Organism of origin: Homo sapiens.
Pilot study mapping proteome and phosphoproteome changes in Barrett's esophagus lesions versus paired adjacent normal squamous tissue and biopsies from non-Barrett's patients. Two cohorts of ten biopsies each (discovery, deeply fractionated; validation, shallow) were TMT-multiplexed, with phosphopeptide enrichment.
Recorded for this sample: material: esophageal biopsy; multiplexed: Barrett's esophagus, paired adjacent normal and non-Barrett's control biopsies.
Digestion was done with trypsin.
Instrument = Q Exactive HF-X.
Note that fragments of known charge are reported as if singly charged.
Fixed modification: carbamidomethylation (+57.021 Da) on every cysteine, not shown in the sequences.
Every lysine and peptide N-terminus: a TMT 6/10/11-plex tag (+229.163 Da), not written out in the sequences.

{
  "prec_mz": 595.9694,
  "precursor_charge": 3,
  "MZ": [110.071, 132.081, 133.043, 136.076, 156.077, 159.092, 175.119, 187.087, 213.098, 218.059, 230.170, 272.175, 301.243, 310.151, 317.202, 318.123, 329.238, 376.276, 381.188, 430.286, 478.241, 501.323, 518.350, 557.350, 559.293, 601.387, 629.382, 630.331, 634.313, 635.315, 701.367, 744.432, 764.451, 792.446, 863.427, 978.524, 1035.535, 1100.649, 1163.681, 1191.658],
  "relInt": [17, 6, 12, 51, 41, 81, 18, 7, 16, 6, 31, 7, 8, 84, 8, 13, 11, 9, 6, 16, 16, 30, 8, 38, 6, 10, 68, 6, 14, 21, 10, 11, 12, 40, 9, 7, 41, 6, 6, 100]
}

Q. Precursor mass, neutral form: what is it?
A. The neutral mass is 1784.886 Da, from (m/z − 1.00728) × 3.

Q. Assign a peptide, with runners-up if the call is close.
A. SIAQYWLGCPAPGH 0.99

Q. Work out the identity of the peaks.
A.
m/z 110.071: imm(H)
m/z 133.043: imm(C(cam))
m/z 136.076: imm(Y)
m/z 156.077: y1
m/z 159.092: imm(W)
m/z 213.098: y2
m/z 218.059: GC internal
m/z 230.170: tag ion
m/z 310.151: y3
m/z 317.202: b1
m/z 381.188: y4
m/z 430.286: b2
m/z 478.241: y5
m/z 501.323: b3
m/z 601.387: a4
m/z 629.382: b4
m/z 764.451: a5
m/z 792.446: b5
m/z 978.524: b6

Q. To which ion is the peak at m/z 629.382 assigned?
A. The m/z 629.382 peak is b4, meaning the first 4 residues (SIAQ), charge 1+.